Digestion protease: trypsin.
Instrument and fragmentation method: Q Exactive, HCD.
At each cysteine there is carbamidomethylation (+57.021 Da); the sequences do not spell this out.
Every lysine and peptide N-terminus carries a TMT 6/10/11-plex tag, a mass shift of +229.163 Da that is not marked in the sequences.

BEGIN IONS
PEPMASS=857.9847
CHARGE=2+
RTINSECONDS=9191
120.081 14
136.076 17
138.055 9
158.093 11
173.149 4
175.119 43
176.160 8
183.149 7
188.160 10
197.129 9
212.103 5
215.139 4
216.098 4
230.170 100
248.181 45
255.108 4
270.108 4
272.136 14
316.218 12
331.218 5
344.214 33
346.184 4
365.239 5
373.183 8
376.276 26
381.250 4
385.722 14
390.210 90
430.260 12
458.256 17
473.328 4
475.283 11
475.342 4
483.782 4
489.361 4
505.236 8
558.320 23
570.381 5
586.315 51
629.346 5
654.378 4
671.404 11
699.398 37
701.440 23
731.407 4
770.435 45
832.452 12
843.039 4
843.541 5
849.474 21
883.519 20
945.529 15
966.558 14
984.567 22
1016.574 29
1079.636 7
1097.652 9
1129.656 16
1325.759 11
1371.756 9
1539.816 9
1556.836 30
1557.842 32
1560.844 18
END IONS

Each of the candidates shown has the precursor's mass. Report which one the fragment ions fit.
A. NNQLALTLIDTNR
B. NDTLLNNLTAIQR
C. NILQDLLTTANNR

NNQLALTLIDTNR, option A. Matched b and y ions by option: 18 for A, 4 for B and 4 for C.

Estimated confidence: 0.99
Assigned peaks:
y1-NH3: 158.093
y1: 175.119
internal LT-H2O: 197.129
internal LT: 215.139
internal TN: 216.098
intact tag: 230.170
y2-NH3: 272.136
a1: 316.218
b1: 344.214
y3-NH3: 373.183
y3: 390.210
a2: 430.260
b2: 458.256
y4: 505.236
a3: 558.320
b3: 586.315
a4: 671.404
b4: 699.398
y6: 731.407
b5: 770.435
y7: 832.452
prec-NH3^2: 849.474
b6: 883.519
y8: 945.529
b7-H2O: 966.558
b7: 984.567
y9: 1016.574
b8-H2O: 1079.636
b8: 1097.652
y10: 1129.656
b10: 1325.759
y12: 1371.756